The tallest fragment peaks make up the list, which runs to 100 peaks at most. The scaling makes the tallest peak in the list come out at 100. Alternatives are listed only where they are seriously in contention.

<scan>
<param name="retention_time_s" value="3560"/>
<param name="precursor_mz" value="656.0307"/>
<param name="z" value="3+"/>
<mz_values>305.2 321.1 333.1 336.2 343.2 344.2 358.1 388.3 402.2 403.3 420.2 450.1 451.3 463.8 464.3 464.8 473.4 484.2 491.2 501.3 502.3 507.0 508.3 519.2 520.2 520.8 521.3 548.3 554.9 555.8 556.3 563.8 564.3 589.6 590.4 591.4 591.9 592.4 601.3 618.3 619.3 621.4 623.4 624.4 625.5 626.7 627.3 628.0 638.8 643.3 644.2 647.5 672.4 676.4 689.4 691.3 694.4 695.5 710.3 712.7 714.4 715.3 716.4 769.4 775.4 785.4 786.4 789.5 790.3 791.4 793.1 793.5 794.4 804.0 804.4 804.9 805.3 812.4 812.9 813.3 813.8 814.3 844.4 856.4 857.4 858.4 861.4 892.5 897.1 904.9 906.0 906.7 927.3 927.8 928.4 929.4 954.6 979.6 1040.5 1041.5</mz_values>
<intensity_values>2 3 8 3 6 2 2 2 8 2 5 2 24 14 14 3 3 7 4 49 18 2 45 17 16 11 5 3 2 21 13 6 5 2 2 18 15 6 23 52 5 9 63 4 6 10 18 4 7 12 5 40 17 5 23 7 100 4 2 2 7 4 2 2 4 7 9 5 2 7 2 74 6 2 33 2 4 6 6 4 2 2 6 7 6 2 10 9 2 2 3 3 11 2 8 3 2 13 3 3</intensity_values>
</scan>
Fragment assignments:
- y3, 343.2
- y6, 643.3
- y7, 714.4
- y8, 785.4
- y9, 856.4
- y10, 927.3
- y11, 1040.5
- b5, 789.5
- b6^2, 463.8
- b8^2, 555.8
- b9^2, 591.4
- b10^2, 627.3
- b15^2, 861.4
- y11^2 or b7^2, 520.8
- y6 iso1, 644.2
- y7 iso1, 715.3
- b5 iso1, 790.3
Suggested sequence: [TMTpro]-QALTAHLAAAAGQDPAR
Confidence: almost certain
Mods: a TMTpro tag on the N-terminus; Elemental formula: C78[13C]7H141N25[15N]2O26; Monoisotopic mass: 1965.0717 Da; Mass error: -0.7 ppm; Backbone bonds with an ion: 9 of 16; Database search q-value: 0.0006; From protein: O-methyltransferase (KY5_8024, A0A291QN97); Position in protein: 228-244; Observed mass: 1965.070 Da; Order not shown by the fragments: Q1-A5, G12-D14, A16-R17

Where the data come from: Sample species: Streptomyces formicae. Sample conditions: material: whole-cell biomass; medium: SFM agar; time: 5 days growth. Digestion was done with trypsin. Instrument = Orbitrap Eclipse; fragmentation = CID. MS2 resolution: low (0.5 m/z tolerance).